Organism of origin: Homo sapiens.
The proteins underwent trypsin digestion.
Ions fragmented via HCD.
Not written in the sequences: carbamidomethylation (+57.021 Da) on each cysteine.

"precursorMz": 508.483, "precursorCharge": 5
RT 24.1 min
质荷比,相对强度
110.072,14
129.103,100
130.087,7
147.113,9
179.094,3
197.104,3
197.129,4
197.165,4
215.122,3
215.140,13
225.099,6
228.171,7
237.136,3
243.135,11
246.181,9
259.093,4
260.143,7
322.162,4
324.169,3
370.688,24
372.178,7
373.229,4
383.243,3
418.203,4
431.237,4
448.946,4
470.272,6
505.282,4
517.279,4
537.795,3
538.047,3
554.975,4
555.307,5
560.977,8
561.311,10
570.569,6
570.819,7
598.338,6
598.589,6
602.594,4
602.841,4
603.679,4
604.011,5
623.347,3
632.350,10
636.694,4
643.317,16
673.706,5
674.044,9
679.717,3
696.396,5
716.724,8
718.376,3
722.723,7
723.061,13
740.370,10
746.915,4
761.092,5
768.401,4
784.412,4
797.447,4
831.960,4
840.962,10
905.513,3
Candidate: MKIEEVKSTTKTQRIASHSHVK
Certainty: 0.99
Formula: C108H188N34O34S
Calculated mass: 2537.3748 Da
Matched intensity: 56%
Bonds covered: 14 of 21
Protein match: RuvB-like 1 (RUVBL1, Q9Y265)
Observed mass: 2537.379 Da
Order not shown by the fragments: M1-K2, T12-H18
Assignments: 147.11 (y1); 246.18 (y2); 383.24 (y3); 470.27 (y4); 632.35 (y11^2+); 696.40 (y12^2+); 746.92 (y13^2+); 797.45 (y14^2+); 840.96 (y15^2+); 560.98 (y15^3+); 603.68 (y16^3+); 636.69 (y17^3+); 679.72 (y18^3+); 722.72 (y19^3+); 260.14 (b2); 373.23 (b3); 129.10 (y1-H2O); 130.09 (y1-NH3); 228.17 (y2-H2O); 431.24 (y8-NH3^2+); 623.35 (y11-H2O^2+); 831.96 (y15-H2O^2+); 324.17 (int(SHV)); 372.18 (int(IEE)); 110.07 (imm H); 561.31 (y15^3+ M+1); 604.01 (y16^3+ M+1); 723.06 (y19^3+ M+1)